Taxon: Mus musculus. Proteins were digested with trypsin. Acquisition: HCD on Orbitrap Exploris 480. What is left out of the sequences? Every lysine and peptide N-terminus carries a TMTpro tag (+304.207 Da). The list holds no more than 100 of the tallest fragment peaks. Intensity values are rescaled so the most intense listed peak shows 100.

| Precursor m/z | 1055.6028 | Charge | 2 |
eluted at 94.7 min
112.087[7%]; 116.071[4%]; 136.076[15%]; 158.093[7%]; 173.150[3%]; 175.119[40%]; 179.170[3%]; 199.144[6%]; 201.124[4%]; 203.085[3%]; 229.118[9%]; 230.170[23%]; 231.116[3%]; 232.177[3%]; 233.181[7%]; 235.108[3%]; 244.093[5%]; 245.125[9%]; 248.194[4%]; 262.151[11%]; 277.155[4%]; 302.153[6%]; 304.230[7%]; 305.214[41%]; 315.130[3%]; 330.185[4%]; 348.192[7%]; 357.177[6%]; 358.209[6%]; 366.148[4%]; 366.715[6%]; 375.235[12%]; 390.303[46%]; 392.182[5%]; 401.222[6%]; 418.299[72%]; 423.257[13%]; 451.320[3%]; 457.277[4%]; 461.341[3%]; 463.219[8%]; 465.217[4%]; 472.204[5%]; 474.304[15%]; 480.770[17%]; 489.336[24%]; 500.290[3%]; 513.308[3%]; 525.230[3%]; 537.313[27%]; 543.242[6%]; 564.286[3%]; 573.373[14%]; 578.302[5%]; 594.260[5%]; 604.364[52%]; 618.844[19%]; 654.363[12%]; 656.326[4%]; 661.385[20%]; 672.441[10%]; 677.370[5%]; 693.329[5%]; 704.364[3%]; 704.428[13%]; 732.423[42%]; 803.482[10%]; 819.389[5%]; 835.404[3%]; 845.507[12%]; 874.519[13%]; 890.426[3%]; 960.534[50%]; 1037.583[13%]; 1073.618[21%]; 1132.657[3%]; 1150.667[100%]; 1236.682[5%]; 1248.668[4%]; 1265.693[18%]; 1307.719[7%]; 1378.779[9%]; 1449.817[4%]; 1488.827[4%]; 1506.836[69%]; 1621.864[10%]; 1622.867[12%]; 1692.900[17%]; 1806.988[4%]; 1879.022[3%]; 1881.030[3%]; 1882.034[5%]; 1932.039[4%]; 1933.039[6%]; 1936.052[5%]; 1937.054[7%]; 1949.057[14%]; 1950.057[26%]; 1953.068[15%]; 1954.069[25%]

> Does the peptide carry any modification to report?
No, there is none to report.

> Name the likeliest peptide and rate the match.
1. LADGAIDLYAMVVVLSR (confident)

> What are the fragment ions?
immonium R-NH3 (112.087) | immonium Y (136.076) | y1-NH3+ (158.093) | y1+ (175.119) | int. VV (199.144) | int. LS (201.124) | int. AM (203.085) | int. ID (229.118) | int. MV (231.116) | int. YA (235.108) | int. ADG (244.093) | y2-NH3+ (245.125) | y2+ (262.151) | int. LY (277.155) | int. AMV (302.153) | tag ion (305.214) | int. ADGA (315.130) | int. MVV (330.185) | int. LYA (348.192) | int. DGAI (357.177) | y3-NH3+ (358.209) | int. YAM (366.148) | y3+ (375.235) | a1+ (390.303) | int. DLY (392.182) | int. AMVV (401.222) | b1+ (418.299) | y4-NH3+ (457.277) | a2+ (461.341) | int. DLYA (463.219) | int. YAMV (465.217) | y4+ (474.304) | b2+ (489.336) | y5+ (573.373) | b3+ (604.364) | b4+ (661.385) | y6+ (672.441) | a5+ (704.428) | b5+ (732.423) | y7+ (803.482) | b6+ (845.507) | y8+ (874.519) | b7+ (960.534) | y9+ (1037.583) | b8+ (1073.618) | y10-H2O+ (1132.657) | y10+ (1150.667) | b9+ (1236.682) | y11-NH3+ (1248.668) | y11+ (1265.693) | b10+ (1307.719) | y12+ (1378.779) | y13+ (1449.817) | y14-H2O+ (1488.827) | y14+ (1506.836) | y15+ (1621.864) | y15+ 13C (1622.867) | y16+ (1692.900)